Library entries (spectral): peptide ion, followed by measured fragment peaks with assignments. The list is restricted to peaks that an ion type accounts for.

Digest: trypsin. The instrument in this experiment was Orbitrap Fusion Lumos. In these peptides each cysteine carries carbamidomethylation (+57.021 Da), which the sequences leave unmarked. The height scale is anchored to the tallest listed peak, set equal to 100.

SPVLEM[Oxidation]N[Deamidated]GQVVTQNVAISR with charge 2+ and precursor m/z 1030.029
157.096 ... 15 a2
169.133 ... 9 int PV-CO
175.118 ... 26 y1
185.092 ... 29 b2
197.127 ... 9 int PV
262.150 ... 18 y2
266.150 ... 13 b3-H2O
284.160 ... 68 b3
310.213 ... 7 int PVL
375.236 ... 8 y3
397.244 ... 21 b4
446.270 ... 22 y4
526.283 ... 18 b5
659.383 ... 12 y6
787.439 ... 15 y7
888.483 ... 69 y8
987.552 ... 86 y9
1086.624 ... 42 y10
1271.700 ... 100 y12
1369.697 ... 13 y13-NH3
1386.721 ... 87 y13
1469.769 ... 50 y14-CH4SO
1533.741 ... 9 y14
1598.807 ... 34 y15-CH4SO
1662.795 ... 14 y15
1711.895 ... 20 y16-CH4SO
How sure: firm